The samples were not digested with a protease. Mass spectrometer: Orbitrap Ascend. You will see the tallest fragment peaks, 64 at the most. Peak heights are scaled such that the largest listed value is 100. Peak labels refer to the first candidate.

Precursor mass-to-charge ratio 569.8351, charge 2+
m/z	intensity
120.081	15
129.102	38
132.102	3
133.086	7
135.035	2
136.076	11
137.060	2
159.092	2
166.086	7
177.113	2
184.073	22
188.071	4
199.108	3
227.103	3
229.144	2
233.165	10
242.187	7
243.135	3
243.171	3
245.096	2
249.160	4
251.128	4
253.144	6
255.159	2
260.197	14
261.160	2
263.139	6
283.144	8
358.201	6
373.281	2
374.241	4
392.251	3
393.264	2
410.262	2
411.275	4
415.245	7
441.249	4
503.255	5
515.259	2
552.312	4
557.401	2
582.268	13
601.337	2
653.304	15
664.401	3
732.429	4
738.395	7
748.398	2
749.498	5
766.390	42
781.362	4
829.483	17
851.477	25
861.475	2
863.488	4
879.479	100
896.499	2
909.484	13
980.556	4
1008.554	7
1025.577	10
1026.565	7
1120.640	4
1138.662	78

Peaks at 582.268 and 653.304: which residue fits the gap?
The observed gap, 71.036, agrees with the residue mass of alanine (A), 71.037.

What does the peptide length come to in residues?
Peptide length = 9 residues.

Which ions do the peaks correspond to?
| m/z | ion |
|---|---|
| 120.081 | immonium F |
| 132.102 | y1 |
| 136.076 | immonium Y |
| 242.187 | y2-H2O |
| 243.171 | y2-NH3 |
| 260.197 | y2 |
| 373.281 | y3 |
| 557.401 | y5 |
| 582.268 | b4 |
| 653.304 | b5 |
| 738.395 | a6 |
| 766.390 | b6 |
| 851.477 | a7 |
| 879.479 | b7 |
| 1138.662 | prec |

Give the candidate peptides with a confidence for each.
1. RYFDALLKL: 99%